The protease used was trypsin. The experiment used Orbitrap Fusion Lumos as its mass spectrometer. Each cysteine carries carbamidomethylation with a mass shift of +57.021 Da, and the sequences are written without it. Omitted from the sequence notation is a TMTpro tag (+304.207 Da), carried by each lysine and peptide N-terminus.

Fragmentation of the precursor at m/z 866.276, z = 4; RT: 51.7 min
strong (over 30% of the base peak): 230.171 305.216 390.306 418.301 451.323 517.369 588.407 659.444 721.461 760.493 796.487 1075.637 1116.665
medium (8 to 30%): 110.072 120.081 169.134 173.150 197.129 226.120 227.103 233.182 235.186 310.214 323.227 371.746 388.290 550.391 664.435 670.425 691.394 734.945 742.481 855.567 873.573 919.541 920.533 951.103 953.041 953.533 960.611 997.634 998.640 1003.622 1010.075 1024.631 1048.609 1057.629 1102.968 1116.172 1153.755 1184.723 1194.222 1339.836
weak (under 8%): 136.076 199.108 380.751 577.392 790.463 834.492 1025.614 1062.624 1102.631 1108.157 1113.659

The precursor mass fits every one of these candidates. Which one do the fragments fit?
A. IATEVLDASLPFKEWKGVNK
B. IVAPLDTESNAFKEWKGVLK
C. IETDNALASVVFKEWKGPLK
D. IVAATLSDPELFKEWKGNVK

Answer: D, IVAATLSDPELFKEWKGNVK.

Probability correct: 0.99
Matched peaks: F immonium 120.081; int. PE-28 199.108; int. PE 227.103; cleaved tag 305.216; a1 390.306; b1 418.301; y1 451.323; b2 517.369; y2 550.391; b3 588.407; b4 659.444; y3 664.435; y6^2+ 670.425; y4 721.461; y7^2+ 734.945; b5-18 742.481; b5 760.493; y12^3+ 796.487; b6-18 855.567; b6 873.573; y8^2+ 951.103; b7 960.611; y9^2+ 1024.631; int. PELFKE 1048.609; b8-18 1057.629; b8 1075.637; y5 1153.755; y12^2+ 1194.222; y6 1339.836